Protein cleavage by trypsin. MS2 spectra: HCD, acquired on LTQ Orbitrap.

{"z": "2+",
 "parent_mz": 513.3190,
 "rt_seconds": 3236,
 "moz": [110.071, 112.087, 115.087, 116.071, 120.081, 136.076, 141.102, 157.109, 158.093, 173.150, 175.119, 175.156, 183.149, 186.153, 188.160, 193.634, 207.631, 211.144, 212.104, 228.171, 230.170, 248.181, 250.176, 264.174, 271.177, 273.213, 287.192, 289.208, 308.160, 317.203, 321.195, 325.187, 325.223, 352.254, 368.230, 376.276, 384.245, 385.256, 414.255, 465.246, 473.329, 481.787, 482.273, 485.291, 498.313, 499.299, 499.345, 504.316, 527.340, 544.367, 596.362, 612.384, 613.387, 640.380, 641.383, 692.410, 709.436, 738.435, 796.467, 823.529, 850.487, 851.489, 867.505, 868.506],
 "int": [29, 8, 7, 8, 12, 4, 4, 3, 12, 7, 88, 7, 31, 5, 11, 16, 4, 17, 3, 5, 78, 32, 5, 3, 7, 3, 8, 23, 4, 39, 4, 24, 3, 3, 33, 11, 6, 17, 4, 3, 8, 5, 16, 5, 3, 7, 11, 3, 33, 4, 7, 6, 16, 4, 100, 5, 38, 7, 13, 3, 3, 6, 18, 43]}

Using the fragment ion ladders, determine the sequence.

Precursor m/z 513.3190 at 2+ works out to 1024.623 Da neutral mass.

y series read C-terminus first; origin at water plus a proton (19.018):
y1 175.119: +156.101 = R
y3 385.256: +210.137 = possibly L/I + P (order not shown)
y4 499.299: +114.043 = N
y5 612.384: +113.085 = L/I
y6 709.436: +97.052 = P
From the final y ion to the full peptide (MH+): 316.19 = S with the terminal +229.16

b ladder from the N-terminus, baseline proton = 1.007:
b1 317.203: +316.196 = S with the terminal +229.16
b2 414.255: +97.052 = P
b3 527.340: +113.085 = L/I
b4 641.383: +114.043 = N
b5 738.435: +97.052 = P
Remaining mass between the last b ion and MH+ - H2O: 269.19 = possibly L/I + R (order not shown)

Given the precursor mass, the b ion at 738.435 and the y ion at 175.119 break bonds that are 113.08 apart: L/I

The peptide that matches is [+229.1629]-SPLNPIR, with a calculated mass of 1024.623 Da. Telling L from I takes more than these masses.

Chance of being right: 0.99
Peak annotations: 175.12 y1 | 385.26 y3 | 499.30 y4 | 612.38 y5 | 709.44 y6 | 317.20 b1 | 414.26 b2 | 527.34 b3 | 641.38 b4 | 738.44 b5 | 157.11 y1-H2O | 158.09 y1-NH3 | 271.18 y2-NH3 | 368.23 y3-NH3 | 482.27 y4-NH3 | 692.41 y6-NH3 | 289.21 a1 | 499.35 a3 | 613.39 a4 | 504.32 p-H2O^2+ | 183.15 int(PL-CO) | 211.14 int(PL) | 212.10 int(NP) | 325.19 int(PLN) | 112.09 imm. R-NH3 | 230.17 cleaved tag